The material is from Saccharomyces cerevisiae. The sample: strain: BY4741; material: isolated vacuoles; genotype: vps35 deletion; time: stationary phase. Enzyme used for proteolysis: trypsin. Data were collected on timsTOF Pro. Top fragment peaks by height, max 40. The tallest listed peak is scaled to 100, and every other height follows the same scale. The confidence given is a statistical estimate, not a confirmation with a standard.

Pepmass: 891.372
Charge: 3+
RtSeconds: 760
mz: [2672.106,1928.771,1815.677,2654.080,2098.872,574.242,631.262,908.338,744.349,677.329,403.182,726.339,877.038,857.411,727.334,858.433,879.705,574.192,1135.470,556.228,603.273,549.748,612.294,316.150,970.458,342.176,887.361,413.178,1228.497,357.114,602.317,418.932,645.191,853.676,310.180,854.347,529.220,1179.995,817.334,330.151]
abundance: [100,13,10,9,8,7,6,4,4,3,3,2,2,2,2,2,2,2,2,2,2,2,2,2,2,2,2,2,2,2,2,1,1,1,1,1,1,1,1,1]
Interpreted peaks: y2 +YK 310.180, y5 +ETH 677.329, y14 1815.677, y14^2+ 908.338, y15 +I 1928.771, y17 +GI 2098.872, y19^2+ +GN 1135.470, y22^3+ +SDS 853.676, b3 +ISD 316.150, b4 +S 403.182, b6 +GN 574.242, b7 +G 631.262, b8 +I 744.349, b6-H2O 556.228, b8-H2O 726.339, b8-NH3 727.334, a7 603.273, precursor 2672.106, internal GNGI 342.176
Shortlist:
  ISDSGNGIIDDDDEEEYQETHYK, 0.90
Mods: none | Theoretical neutral mass: 2671.1045 Da | Share of listed intensity explained: 80% | Cleavages seen: 9 of 22 | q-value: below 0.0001 | From protein: Man(5)GlcNAc(2)-PP-dolichol translocation protein RFT1 (RFT1, P38206) | Residues: 81-103